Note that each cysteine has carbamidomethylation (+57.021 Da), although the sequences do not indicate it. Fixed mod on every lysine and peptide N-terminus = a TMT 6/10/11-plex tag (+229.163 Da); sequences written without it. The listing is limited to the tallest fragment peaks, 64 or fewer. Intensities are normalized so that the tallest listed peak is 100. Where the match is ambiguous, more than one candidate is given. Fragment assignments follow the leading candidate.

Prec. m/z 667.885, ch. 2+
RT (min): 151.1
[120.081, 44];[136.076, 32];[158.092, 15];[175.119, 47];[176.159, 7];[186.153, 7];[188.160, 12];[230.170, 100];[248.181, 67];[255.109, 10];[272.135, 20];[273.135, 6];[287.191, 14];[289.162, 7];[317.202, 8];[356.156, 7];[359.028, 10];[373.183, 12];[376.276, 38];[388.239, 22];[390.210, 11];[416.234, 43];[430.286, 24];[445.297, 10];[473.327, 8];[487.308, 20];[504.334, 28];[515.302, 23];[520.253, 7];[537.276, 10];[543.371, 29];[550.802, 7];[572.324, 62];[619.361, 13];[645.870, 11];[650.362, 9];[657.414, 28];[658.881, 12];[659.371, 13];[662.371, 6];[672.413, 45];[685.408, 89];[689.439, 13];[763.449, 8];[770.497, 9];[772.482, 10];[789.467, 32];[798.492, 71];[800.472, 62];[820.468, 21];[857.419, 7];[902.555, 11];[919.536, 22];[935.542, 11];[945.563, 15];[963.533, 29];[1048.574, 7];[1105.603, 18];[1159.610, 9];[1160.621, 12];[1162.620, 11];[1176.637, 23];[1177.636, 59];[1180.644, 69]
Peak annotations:
175.12 y1 +R
289.16 y2 +N
390.21 y3 +T
537.28 y4 +F
650.36 y5 +L
763.45 y6 +L
820.47 y7 +G
919.54 y8 +V
1048.57 y9 +E
287.19 b1 +G
416.23 b2 +E
515.30 b3 +V
572.32 b4 +G
685.41 b5 +L
798.49 b6 +L
945.56 b7 +F
158.09 y1-17
272.14 y2-17
373.18 y3-17
520.25 y4-17
388.24 a2
487.31 a3
657.41 a5
770.50 a6
658.88 precursor-18^2+
659.37 precursor-17^2+
120.08 F immonium
230.17 tag ion
Leading candidate: GEVGLLFTNR
P(correct): 99%
Formula: C57[13C]4H100N15[15N]O17
Theoretical neutral mass: 1333.7557 Da
Intensity explained: 50%
Bonds covered: 9 of 9
Source protein: mRNA turnover protein 4 homolog (MRTO4, Q9UKD2)
Position in protein: 98-107
Taxon: Homo sapiens
Neutral mass: 1333.755 Da
Order taken from the database: none

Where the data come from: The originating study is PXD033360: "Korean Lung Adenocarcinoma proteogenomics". The specimen is from Homo sapiens. Conditions of this sample: material: lung tissue; clinical group: never-smoker lung adenocarcinoma without EGFR or ALK alteration; extract: tryptic peptides, high-pH reversed-phase fraction, global proteome; fraction: 7. Protease for the digest: trypsin. The measurements used Q Exactive as the mass spectrometer and HCD for fragmentation.